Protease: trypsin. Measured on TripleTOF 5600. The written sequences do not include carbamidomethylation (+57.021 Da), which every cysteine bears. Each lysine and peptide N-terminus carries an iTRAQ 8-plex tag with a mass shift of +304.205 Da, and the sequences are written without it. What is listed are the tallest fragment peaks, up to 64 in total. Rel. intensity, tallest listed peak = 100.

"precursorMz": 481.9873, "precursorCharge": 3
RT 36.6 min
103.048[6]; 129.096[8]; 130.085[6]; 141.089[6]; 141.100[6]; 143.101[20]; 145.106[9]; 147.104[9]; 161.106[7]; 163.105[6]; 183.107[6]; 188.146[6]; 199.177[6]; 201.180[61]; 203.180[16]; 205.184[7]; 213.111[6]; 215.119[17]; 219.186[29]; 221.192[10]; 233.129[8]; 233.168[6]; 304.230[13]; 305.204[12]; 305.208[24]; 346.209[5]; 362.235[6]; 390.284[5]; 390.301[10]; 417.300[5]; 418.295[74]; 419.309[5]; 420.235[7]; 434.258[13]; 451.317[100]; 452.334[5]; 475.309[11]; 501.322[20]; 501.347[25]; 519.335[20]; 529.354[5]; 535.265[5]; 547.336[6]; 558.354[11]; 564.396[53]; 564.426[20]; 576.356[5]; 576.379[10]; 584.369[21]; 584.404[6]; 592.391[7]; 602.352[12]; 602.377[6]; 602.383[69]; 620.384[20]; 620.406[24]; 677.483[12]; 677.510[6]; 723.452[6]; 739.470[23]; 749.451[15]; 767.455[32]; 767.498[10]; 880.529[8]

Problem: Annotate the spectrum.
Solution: tag ion (305.21); a1 (390.30); b1 (418.30); y1 (451.32); b2-H2O (501.32); b2 (519.34); y2 (564.40); a3 (592.39); b3-H2O (602.38); b3 (620.38); y3 (677.48); b4-H2O (749.45); b4 (767.46); b5 (880.53)

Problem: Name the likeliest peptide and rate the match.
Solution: LTTFILK
Confidence in the match: confident, 99%

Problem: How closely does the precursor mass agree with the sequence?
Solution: Taking 481.9847 as the calculated m/z, the error equals +5.4 ppm.

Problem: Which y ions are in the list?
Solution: y1, y2 and y3.

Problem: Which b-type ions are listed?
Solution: b1, b2, b3, b4 and b5.

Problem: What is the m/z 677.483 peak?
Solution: The annotation at m/z 677.483 is y3, which stands for the last 3 residues (ILK), charge 1+.